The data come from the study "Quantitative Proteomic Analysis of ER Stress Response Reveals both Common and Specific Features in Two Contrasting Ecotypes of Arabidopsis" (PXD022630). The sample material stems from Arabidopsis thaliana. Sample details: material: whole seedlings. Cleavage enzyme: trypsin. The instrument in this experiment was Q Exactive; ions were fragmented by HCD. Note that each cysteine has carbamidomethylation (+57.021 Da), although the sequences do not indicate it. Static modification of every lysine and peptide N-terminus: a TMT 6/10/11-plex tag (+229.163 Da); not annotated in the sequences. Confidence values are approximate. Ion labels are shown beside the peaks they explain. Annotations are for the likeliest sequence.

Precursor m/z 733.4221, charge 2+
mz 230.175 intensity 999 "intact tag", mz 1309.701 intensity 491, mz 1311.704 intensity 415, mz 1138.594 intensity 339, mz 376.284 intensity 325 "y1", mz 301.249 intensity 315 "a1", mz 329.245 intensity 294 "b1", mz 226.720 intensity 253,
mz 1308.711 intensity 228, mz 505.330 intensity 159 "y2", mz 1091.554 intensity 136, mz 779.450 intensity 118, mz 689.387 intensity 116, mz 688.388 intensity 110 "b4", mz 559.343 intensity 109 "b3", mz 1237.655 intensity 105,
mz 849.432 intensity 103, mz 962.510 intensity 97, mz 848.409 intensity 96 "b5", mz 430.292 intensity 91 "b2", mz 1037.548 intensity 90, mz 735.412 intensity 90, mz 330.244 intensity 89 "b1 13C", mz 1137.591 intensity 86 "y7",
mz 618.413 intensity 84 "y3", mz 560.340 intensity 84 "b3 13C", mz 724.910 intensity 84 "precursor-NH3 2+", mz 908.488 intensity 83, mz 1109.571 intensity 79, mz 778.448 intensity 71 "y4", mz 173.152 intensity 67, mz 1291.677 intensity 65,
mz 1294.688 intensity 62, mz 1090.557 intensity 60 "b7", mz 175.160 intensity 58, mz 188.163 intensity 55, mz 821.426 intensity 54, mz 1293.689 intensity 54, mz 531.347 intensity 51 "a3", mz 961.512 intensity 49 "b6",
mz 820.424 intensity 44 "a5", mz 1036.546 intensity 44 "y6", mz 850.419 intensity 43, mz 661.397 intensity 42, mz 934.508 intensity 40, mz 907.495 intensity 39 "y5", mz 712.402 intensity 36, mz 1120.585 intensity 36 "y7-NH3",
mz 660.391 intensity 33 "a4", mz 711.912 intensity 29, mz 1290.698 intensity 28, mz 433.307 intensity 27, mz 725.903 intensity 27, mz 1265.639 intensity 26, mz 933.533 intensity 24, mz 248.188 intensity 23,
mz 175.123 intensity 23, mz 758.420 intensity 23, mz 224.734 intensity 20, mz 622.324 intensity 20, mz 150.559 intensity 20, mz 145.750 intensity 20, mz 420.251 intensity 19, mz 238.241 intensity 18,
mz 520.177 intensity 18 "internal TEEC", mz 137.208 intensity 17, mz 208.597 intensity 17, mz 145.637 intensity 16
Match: VTEECLEK
Conf.: 90%
Could also be: -
Formula: C57[13C]8H110N12[15N]2O21S; Precursor error: +27.0 ppm